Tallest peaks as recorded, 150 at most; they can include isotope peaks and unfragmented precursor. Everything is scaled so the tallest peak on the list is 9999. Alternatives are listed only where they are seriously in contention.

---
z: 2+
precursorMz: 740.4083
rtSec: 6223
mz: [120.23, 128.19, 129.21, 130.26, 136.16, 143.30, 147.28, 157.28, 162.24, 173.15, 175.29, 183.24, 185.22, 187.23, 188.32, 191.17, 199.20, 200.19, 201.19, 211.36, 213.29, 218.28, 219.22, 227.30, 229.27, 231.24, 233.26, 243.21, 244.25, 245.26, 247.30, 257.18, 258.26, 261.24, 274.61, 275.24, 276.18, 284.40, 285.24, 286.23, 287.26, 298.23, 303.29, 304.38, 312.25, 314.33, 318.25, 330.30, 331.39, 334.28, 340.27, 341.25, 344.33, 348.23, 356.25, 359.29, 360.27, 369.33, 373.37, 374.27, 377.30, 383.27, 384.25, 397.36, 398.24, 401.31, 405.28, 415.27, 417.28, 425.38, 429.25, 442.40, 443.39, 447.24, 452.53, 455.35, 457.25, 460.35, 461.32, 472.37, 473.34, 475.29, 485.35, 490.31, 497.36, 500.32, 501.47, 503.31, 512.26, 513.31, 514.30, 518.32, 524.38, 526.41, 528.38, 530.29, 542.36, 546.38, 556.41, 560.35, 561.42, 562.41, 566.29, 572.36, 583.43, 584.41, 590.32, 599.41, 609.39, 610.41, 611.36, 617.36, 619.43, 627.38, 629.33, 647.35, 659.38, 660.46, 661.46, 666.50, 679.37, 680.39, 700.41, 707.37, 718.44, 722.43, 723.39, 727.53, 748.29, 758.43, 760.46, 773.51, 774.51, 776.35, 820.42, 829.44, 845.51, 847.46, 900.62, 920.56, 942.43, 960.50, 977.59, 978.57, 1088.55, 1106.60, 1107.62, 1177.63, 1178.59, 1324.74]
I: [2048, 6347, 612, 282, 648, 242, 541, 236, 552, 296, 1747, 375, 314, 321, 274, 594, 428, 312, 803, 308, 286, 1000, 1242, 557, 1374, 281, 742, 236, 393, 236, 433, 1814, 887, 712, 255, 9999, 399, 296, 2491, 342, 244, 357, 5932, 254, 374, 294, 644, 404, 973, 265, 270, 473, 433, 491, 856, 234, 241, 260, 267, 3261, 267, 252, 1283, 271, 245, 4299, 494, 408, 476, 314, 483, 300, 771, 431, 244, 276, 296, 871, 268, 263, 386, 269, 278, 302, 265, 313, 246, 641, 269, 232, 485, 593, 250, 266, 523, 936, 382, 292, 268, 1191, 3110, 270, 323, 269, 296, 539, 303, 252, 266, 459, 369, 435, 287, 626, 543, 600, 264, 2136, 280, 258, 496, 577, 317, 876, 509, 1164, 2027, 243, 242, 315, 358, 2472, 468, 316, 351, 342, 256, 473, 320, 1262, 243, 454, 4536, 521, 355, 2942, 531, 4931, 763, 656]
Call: [Acetyl]-LFAEGFLVTEIAK (prob. 75%)
Precursor neutral mass: 1478.802 Da
Explained peaks:
275.24 → a2
128.19 → a1
303.29 → b2
1177.63 → y11
977.59 → y9
374.27 → b3
561.42 → y5
1106.60 → y10
285.24 → b2-H2O
773.51 → y7
660.46 → y6
120.23 → imm. F
920.56 → y8
560.35 → b5
218.28 → y2
331.39 → y3
707.37 → b6
460.35 → y4
356.25 → b3-H2O
201.19 → y2-NH3
1178.59 → y11 13C
1324.74 → y12
503.31 → b4
1107.62 → y10 13C
978.57 → y9 13C
774.51 → y7 13C
542.36 → b5-H2O
820.42 → b7
661.46 → y6 13C
485.35 → b4-H2O
562.41 → y5 13C
475.29 → a4
461.32 → y4 13C

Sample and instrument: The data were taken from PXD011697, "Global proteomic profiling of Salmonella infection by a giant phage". Sample details: organism: Salmonella enterica serovar Typhimurium; material: cells; medium: M9CA medium with glucose. Digestion: trypsin. Tandem mass spectra were obtained on Orbitrap Fusion Lumos. Fragments were measured at unit resolution, so match them within 0.5 m/z.